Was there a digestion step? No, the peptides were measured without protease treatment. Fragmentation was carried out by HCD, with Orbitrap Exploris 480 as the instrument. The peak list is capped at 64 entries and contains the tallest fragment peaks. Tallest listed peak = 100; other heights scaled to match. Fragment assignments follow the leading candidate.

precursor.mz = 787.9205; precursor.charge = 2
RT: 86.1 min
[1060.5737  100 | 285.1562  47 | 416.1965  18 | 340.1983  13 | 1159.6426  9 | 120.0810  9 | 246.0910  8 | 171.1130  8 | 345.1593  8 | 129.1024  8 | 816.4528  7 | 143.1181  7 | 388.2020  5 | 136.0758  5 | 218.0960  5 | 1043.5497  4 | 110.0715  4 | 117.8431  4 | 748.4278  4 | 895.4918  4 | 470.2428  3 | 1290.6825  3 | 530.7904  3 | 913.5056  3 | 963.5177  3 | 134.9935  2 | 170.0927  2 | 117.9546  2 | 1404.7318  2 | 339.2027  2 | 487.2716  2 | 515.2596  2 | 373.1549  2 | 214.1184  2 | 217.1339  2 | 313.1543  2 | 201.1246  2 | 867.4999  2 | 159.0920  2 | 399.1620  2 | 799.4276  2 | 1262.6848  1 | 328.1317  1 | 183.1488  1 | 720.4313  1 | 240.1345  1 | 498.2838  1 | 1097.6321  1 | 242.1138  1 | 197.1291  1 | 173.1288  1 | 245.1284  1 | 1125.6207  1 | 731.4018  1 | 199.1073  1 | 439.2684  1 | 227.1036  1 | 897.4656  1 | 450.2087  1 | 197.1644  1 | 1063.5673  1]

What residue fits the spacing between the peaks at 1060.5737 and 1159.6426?
Gap: 99.0689 | Match: valine (V) | Residue mass: 99.0684

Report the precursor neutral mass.
1573.826 Da, the result of (m/z minus 1.00728) times 2.

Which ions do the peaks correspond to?
imm H 110.07 | imm F 120.08 | a2 143.12 | b2 171.11 | internal VP 197.13 | internal VN 214.12 | internal PF-CO 217.13 | internal NM-CO 218.10 | internal PF 245.13 | internal NM 246.09 | b3 285.16 | y2 313.15 | internal VNM 345.16 | a4 388.20 | b4 416.20 | a5 487.27 | internal PFPR 498.28 | b5 515.26 | y8^2 530.79 | internal PFPRLH 748.43 | y6-NH3 799.43 | y6 816.45 | y7 963.52 | y8-NH3 1043.55 | y8 1060.57 | a10 1097.63 | b10 1125.62 | y9 1159.64 | b11 1262.68 | y10 1290.68 | y11 1404.73

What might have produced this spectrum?
- AVNMVPFPRLHFF (very strong)

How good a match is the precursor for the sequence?
The calculated m/z is 787.9187, so the error is +2.3 ppm.

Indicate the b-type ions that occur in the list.
b2, b3, b4, b5, b10 and b11.